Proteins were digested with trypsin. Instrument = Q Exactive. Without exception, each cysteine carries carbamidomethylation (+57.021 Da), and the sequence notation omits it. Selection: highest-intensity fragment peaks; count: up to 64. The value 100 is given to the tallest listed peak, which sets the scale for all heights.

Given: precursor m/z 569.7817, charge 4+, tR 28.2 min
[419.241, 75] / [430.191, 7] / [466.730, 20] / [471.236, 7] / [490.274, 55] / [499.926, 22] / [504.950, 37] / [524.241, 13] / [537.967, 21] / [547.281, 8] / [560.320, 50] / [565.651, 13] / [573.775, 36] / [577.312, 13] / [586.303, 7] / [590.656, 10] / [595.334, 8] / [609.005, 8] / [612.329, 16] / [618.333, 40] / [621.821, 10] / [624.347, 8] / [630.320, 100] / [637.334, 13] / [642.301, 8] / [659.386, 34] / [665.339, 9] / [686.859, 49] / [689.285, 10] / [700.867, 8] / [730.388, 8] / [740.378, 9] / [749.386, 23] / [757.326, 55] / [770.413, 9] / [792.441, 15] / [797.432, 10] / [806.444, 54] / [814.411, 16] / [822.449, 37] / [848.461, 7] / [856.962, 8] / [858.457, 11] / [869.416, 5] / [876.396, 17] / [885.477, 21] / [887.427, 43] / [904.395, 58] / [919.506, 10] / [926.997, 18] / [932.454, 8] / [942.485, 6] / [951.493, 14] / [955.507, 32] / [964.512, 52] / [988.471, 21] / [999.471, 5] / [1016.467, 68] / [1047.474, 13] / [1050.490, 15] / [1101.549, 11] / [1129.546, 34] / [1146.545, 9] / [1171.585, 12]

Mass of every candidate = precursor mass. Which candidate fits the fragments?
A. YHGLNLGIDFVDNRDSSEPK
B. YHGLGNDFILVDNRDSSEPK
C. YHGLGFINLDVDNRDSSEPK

B fits best. Count of matched b and y ions: 9 for A, 13 for B and 9 for C.

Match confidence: very strong
Identified fragments: 466.730 = y8 2+ | 471.236 = b4 | 524.241 = y9 2+ | 547.281 = y5 | 573.775 = y10 2+ | 630.320 = y11 2+ | 642.301 = b6 | 686.859 = y12 2+ | 757.326 = b7 | 904.395 = b8 | 932.454 = y8 | 999.471 = b9-H2O | 1047.474 = y9 | 1146.545 = y10